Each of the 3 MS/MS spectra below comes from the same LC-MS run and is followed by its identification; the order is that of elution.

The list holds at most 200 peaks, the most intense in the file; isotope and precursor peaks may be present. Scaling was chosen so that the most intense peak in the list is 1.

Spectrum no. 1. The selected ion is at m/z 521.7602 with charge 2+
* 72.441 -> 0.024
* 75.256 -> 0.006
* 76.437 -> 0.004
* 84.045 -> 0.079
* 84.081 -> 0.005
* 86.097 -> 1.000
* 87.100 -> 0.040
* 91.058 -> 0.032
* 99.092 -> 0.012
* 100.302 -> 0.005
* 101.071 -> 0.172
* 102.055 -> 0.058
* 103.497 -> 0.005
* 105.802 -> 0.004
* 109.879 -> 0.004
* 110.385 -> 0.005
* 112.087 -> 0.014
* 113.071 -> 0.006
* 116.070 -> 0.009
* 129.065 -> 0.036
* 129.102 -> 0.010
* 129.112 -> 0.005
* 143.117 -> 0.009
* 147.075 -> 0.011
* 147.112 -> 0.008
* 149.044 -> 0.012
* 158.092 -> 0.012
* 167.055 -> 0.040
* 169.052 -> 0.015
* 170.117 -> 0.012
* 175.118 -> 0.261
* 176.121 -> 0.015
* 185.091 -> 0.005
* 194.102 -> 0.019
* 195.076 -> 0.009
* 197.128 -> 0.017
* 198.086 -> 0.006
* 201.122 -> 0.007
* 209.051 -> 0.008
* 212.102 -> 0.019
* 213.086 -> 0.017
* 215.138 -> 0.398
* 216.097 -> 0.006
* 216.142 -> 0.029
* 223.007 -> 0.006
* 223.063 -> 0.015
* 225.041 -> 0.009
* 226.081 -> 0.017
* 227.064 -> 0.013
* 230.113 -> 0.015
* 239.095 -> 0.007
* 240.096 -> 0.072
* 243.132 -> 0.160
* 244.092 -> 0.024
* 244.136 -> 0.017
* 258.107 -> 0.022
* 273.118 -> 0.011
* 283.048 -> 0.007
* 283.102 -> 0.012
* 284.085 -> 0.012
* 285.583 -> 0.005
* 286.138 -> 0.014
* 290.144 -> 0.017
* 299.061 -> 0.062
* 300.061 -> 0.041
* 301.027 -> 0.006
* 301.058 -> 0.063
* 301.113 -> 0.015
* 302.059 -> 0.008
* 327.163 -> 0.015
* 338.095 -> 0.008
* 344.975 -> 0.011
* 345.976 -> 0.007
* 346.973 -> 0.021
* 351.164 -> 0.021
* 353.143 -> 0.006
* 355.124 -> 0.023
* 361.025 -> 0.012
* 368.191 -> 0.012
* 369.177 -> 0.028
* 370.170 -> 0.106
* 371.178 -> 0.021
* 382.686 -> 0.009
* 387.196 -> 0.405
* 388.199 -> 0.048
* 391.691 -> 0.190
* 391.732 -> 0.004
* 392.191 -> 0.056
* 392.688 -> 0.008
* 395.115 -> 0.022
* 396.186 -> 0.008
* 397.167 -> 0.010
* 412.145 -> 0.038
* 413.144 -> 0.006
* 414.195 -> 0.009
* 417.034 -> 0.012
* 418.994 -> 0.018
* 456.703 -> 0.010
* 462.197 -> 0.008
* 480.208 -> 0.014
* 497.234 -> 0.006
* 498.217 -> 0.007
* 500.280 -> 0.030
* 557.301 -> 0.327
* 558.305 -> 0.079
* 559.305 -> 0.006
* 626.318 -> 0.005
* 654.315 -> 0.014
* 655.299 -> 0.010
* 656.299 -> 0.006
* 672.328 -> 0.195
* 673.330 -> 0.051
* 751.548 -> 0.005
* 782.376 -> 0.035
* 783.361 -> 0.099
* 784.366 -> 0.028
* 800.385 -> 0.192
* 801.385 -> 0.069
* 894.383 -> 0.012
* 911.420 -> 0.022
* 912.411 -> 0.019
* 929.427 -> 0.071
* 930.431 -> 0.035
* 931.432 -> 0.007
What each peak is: y1 +R at 175.118; y2 +D at 290.144; y3 +P at 387.196; y4 +L at 500.280; b2 +EQ at 258.107; y1-NH3 at 158.092; y2-NH3 at 273.118; y3-NH3 at 370.170; b2-H2O at 240.096; a1 at 102.055; a2 at 230.113; int(PD-CO) at 185.091; int(PD) at 213.086; int(GID) at 286.138; int(QGID) at 414.195; imm E-H2O at 84.045; imm L/I at 86.097; imm Q at 101.071; imm R-NH3 at 112.087; imm R at 129.112; imm L/I isotope at 87.100; y1 isotope at 176.121; y3 isotope at 388.199
Peptide candidates:
* EQGIDLPDR, 85%
* EQIGDLPDR, 10%

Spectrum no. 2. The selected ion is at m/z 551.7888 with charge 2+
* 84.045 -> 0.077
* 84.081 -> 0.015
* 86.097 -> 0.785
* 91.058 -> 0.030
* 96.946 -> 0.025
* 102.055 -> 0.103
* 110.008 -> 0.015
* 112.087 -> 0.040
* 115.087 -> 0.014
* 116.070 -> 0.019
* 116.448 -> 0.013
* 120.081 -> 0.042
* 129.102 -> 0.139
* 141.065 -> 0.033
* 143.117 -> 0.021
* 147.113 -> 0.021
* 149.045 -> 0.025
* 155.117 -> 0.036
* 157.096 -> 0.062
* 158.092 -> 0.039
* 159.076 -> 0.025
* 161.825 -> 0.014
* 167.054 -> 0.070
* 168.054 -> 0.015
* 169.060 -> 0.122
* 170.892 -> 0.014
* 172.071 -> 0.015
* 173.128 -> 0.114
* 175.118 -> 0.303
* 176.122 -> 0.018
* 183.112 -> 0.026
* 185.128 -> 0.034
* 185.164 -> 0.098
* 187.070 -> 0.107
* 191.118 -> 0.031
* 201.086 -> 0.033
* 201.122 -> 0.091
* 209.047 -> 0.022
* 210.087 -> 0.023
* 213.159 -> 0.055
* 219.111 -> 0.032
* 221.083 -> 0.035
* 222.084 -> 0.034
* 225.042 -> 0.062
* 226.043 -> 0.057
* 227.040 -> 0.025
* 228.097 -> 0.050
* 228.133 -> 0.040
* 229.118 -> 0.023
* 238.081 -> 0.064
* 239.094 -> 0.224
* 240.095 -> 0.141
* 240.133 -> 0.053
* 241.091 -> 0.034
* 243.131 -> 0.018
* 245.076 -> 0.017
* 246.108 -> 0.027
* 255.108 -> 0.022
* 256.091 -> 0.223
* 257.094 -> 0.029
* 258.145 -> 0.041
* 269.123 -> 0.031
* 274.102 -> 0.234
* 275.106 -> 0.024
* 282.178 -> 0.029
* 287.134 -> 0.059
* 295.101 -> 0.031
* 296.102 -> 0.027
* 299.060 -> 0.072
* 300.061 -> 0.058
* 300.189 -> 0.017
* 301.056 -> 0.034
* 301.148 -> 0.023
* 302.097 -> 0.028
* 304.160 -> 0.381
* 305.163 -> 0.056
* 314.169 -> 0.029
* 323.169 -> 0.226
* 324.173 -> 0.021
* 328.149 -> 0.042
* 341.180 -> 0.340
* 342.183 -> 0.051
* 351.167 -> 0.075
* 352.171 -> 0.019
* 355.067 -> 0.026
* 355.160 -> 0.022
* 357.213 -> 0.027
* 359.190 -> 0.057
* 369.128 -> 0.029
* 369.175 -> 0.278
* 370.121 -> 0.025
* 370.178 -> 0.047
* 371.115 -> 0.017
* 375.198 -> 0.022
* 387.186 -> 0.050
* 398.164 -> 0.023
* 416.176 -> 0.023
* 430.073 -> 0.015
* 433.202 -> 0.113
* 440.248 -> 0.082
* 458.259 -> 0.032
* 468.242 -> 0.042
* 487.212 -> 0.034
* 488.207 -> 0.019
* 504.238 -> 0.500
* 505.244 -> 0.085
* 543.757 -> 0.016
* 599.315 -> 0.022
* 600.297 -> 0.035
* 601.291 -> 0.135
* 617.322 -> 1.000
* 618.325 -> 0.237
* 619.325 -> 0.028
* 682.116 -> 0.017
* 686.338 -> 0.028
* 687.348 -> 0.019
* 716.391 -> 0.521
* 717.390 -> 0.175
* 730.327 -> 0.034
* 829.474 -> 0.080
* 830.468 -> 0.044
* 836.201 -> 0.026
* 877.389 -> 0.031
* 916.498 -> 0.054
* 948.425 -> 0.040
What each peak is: y1 +R at 175.118; y2 +E at 304.160; y3 +E at 433.202; y4 +A at 504.238; y5 +I at 617.322; y6 +V at 716.391; y7 +L at 829.474; y8 +S at 916.498; b2 +EG at 187.070; b3 +S at 274.102; b4 +L at 387.186; y1-NH3 at 158.092; y2-NH3 at 287.134; y3-NH3 at 416.176; y4-NH3 at 487.212; y5-H2O at 599.315; y5-NH3 at 600.297; b2-H2O at 169.060; b3-H2O at 256.091; b4-H2O at 369.175; b5-H2O at 468.242; a1 at 102.055; a2 at 159.076; a3 at 246.108; a4 at 359.190; int(SL-CO) at 173.128; int(SL-H2O) at 183.112; int(IA) at 185.128; int(LV-CO) at 185.164; int(AE) at 201.086; int(SL) at 201.122; int(LV) at 213.159; int(GSL-H2O) at 240.133; int(GSL) at 258.145; int(SLV-H2O) at 282.178; int(SLV) at 300.189; int(IAE) at 314.169; int(GSLV) at 357.213; imm E-H2O at 84.045; imm L/I at 86.097; imm R-NH3 at 112.087; y1 isotope at 176.122; b3-H2O isotope at 257.094; b3 isotope at 275.106; y2 isotope at 305.163; b4-H2O isotope at 370.178; y4 isotope at 505.244; y5 isotope at 618.325; y5 2nd isotope at 619.325; y6 isotope at 717.390
Peptide candidates:
* EGSLVIAEER, 99%

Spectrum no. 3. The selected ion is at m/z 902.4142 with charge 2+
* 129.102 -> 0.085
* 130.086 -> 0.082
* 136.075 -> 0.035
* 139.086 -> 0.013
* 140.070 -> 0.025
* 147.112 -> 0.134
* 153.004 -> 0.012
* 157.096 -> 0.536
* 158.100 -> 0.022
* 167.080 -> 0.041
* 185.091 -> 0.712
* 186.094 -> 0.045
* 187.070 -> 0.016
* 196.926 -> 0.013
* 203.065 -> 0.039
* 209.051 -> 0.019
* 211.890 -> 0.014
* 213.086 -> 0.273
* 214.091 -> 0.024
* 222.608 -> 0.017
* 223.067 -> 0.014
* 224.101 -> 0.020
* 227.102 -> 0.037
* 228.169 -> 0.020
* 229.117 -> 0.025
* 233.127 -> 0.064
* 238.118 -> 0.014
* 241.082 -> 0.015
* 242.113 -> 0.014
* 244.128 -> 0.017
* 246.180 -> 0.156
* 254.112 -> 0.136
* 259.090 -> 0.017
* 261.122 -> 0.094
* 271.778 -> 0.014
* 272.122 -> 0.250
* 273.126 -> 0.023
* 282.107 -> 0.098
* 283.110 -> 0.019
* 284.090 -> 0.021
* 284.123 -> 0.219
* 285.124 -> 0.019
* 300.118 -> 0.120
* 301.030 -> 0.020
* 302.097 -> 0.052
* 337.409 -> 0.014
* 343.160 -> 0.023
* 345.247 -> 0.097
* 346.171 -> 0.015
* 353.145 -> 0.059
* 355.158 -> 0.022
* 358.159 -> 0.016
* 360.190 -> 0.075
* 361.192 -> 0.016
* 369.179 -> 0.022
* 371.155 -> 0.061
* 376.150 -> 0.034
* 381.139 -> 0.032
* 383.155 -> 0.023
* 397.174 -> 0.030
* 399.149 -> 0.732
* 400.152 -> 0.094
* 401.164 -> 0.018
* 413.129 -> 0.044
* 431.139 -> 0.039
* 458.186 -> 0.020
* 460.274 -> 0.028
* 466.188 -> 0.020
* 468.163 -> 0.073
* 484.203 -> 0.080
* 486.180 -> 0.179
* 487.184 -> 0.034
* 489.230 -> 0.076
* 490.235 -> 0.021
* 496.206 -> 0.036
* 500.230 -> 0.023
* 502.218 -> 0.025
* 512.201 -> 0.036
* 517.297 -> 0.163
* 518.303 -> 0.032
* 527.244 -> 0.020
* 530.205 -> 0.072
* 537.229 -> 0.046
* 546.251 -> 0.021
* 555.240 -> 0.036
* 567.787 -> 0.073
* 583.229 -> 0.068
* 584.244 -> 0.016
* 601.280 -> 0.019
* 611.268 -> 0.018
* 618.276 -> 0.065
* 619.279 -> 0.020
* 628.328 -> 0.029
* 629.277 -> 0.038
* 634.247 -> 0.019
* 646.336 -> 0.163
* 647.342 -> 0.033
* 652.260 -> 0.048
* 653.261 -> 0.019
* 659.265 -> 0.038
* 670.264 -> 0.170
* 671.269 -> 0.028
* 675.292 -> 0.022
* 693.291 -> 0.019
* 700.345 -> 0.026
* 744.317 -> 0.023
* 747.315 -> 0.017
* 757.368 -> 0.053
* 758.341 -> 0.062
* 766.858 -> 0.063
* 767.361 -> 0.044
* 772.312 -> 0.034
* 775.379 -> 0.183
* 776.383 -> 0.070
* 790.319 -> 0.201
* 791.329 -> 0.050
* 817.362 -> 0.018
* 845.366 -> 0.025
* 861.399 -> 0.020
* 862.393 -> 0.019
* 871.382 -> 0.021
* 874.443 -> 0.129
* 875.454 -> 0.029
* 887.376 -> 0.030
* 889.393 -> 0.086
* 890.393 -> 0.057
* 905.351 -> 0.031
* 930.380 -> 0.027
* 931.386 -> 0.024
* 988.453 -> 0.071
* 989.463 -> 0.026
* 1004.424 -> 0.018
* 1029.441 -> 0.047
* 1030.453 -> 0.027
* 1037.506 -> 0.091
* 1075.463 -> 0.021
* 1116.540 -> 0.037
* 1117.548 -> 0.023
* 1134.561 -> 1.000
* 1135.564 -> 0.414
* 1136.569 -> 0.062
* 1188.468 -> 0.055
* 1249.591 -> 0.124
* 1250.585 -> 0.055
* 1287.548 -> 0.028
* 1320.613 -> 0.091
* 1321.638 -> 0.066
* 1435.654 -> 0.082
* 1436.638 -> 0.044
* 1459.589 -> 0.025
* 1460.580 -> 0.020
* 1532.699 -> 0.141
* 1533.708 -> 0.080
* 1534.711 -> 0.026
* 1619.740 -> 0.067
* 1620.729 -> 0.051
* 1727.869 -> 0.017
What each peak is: y1 +K at 147.112; y2 +V at 246.180; y3 +V at 345.247; y4 +D at 460.274; y5 +G at 517.297; y6 +E at 646.336; y7 +E at 775.379; y8 +V at 874.443; y9 +Y at 1037.506; y10 +P at 1134.561; y10++ at 567.787; y11 +D at 1249.591; y12 +A at 1320.613; y13 +D at 1435.654; y14 +P at 1532.699; y14++ at 766.858; y15 +S at 1619.740; b2 +SP at 185.091; b3 +S at 272.122; b4 +P at 369.179; b5 +D at 484.203; b6 +A at 555.240; b7 +D at 670.264; b9 +PY at 930.380; b10 +V at 1029.441; b12 +EE at 1287.548; b14 +GD at 1459.589; y1-H2O at 129.102; y1-NH3 at 130.086; y2-H2O at 228.169; y6-H2O at 628.328; y7-H2O at 757.368; y10-H2O at 1116.540; y14-NH3++ at 758.341; b2-H2O at 167.080; b3-H2O at 254.112; b5-H2O at 466.188; b6-H2O at 537.229; b7-H2O at 652.260; a2 at 157.096; a3 at 244.128; a6 at 527.244; int(DA) at 187.070; int(PD) at 213.086; int(VE) at 229.117; int(PY-CO) at 233.127; int(EE-H2O) at 241.082; int(EE) at 259.090; int(PY) at 261.122; int(SPD-H2O) at 282.107; int(PDA) at 284.123; int(SPD) at 300.118; int(DAD) at 302.097; int(VEE) at 358.159; int(PYV) at 360.190; int(SPDA) at 371.155; int(DPY) at 376.150; int(PDAD) at 399.149; int(EGDV) at 401.164; int(EEGD) at 431.139; int(PYVE) at 489.230; int(PSPDAD) at 583.229; int(PYVEE) at 618.276; int(PDADPY) at 659.265; int(PYVEEG) at 675.292; imm Y at 136.075; a2 isotope at 158.100; b2 isotope at 186.094; int(PD) isotope at 214.091; b3 isotope at 273.126; int(SPD-H2O) isotope at 283.110; int(PDA) isotope at 285.124; int(PYV) isotope at 361.192; int(PDAD) isotope at 400.152; int(PYVE) isotope at 490.235; y5 isotope at 518.303; int(PYVEE) isotope at 619.279; y6 isotope at 647.342; b7-H2O isotope at 653.261; b7 isotope at 671.269; y14++ isotope at 767.361; y7 isotope at 776.383; b9 isotope at 931.386; b10 isotope at 1030.453; y10-H2O isotope at 1117.548; y10 isotope at 1135.564; y10 2nd isotope at 1136.569; y11 isotope at 1250.585; b14 isotope at 1460.580; y14 isotope at 1533.708; y14 2nd isotope at 1534.711
Peptide candidates:
* SPSPDADPYVEEGDVVK, 99%

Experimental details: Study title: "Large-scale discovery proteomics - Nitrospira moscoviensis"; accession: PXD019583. This sample is of Nitrospira moscoviensis origin. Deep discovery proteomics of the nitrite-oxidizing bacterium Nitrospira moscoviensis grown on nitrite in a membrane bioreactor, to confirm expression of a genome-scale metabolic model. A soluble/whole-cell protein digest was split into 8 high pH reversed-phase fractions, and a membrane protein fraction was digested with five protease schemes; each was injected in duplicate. Conditions of this sample: run type: fraction series; strain: M-1; genome: NZ_CP011801.1; material: cells; medium: NOB mineral salts medium with nitrite; setting: membrane bioreactor, steady state; extract: soluble protein fraction, high pH reversed-phase fractionated; fraction: high pH fraction 1. Peptides were produced with trypsin as the protease. Instrument for these spectra: Q Exactive.